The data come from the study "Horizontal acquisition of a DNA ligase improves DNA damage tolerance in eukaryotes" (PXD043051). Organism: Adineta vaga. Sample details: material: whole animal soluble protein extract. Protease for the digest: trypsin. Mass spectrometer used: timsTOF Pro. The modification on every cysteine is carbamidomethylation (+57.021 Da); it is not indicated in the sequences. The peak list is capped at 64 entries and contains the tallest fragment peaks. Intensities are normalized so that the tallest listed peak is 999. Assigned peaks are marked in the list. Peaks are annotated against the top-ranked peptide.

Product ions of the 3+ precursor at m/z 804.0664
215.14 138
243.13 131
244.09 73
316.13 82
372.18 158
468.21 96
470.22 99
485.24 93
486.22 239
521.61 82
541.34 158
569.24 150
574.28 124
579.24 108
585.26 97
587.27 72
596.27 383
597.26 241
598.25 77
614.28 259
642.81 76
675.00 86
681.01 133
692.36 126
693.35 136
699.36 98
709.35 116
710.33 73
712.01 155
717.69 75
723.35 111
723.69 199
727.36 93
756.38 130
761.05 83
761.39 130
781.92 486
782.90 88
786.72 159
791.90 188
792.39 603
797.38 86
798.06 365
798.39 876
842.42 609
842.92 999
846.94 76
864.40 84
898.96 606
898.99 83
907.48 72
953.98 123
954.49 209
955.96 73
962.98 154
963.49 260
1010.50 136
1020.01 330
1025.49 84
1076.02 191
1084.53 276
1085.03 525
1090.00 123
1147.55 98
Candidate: no peptide assigned